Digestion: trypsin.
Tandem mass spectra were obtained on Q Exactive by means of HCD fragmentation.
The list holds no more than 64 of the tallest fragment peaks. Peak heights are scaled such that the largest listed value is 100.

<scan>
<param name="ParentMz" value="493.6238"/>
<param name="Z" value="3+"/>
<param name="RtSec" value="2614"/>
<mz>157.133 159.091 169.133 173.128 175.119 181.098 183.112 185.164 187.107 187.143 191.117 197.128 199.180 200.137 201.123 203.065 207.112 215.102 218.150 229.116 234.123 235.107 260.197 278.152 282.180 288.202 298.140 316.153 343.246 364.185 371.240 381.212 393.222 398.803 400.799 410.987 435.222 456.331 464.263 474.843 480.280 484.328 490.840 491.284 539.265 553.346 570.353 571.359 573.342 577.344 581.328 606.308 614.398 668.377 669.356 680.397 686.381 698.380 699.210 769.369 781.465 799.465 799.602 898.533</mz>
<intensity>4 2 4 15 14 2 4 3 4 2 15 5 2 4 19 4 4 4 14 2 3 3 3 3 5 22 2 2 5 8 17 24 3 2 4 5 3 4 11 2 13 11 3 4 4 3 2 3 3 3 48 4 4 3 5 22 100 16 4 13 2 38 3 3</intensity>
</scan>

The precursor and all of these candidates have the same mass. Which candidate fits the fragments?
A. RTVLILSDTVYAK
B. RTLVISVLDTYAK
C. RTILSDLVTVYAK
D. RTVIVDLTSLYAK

C: RTILSDLVTVYAK. Matches (b and y ions) = 5 for A, 3 for B, 11 for C and 4 for D.

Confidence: 0.99
Matched peaks: 686.381 (b6) | 581.328 (y5) | 799.465 (b7) | 381.212 (y3) | 680.397 (y6) | 201.123 (y2-NH3) | 371.240 (b3) | 218.150 (y2) | 480.280 (y4) | 484.328 (b4) | 364.185 (y3-NH3) | 343.246 (a3) | 669.356 (b6-NH3) | 203.065 (int SD) | 456.331 (a4) | 200.137 (y2-H2O) | 491.284 (b9-H2O++) | 207.112 (int YA-CO) | 235.107 (int YA) | 898.533 (b8) | 435.222 (int TVYA) | 668.377 (b6-H2O) | 553.346 (b5-H2O) | 571.359 (b5) | 229.116 (int DL)